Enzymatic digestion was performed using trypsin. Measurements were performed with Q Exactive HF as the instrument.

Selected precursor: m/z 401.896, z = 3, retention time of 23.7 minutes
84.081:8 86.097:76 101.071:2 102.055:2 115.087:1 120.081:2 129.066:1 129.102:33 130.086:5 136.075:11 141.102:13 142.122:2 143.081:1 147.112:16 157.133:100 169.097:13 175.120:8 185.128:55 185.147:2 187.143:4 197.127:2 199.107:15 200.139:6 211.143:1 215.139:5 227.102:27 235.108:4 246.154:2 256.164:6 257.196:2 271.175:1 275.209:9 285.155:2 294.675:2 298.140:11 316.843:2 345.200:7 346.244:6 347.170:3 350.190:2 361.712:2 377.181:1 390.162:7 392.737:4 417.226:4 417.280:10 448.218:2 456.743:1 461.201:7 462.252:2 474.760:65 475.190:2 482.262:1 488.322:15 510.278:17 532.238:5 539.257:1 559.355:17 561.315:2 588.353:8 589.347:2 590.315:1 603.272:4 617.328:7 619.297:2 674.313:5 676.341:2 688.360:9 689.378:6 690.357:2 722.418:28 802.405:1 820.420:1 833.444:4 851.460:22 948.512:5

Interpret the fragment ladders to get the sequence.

Neutral precursor mass: 1202.666 Da, from m/z 401.896 at charge 3+.

Stepping through the y ions from the C-terminus, beginning from water plus a proton (19.018):
y1 147.112: +128.094 = K
y2 275.209: +128.097 = K
y3 346.244: +71.035 = A
y4 417.280: +71.036 = A
y5 488.322: +71.042 = A
y6 559.355: +71.033 = A
y7 722.418: +163.063 = Y
y8 851.460: +129.042 = E
y9 948.512: +97.052 = P
Subtract the last y ion from the whole peptide (MH+): 255.16 = a gap that may be R + V (this step gives no order)

b series, read from the N-terminus, beginning at a proton (1.007):
b2 185.128: +184.121 = a gap that may be A + L/I (this step gives no order)
b3 256.164: +71.036 = A
b5 482.262: +226.098 = a gap that may be E + P (this step gives no order)

Combined: [184.121 Da]APEYAAAAKK. These steps give only the mass of each gap.

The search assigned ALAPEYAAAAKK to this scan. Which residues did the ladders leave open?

- AL: calculated 184.121, observed 184.121
Calculated mass 1202.666 Da; observed 1202.666 Da.

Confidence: 0.99
Ions assigned:
mz,ion
147.11,y1 +K
275.21,y2 +K
346.24,y3 +A
417.28,y4 +A
488.32,y5 +A
559.36,y6 +A
722.42,y7 +Y
361.71,y7++
851.46,y8 +E
948.51,y9 +P
474.76,y9++
316.84,y9+++
510.28,y10++ +A
185.13,b2 +AL
256.16,b3 +A
482.26,b5 +PE
129.10,y1-H2O
130.09,y1-NH3
257.20,y2-H2O
833.44,y8-H2O
417.23,y8-H2O++
157.13,a2
115.09,int AA-CO
141.10,int AP-CO
143.08,int AA
169.10,int AP
199.11,int PE-CO
200.14,int AK
227.10,int PE
235.11,int YA
271.18,int AAK
285.16,int AAAA
298.14,int APE
377.18,int YAAA
390.16,int PEY
461.20,int APEY
532.24,int PEYAA
603.27,int PEYAAA
84.08,K-NH3 immonium
86.10,L/I immonium
102.06,E immonium
136.08,Y immonium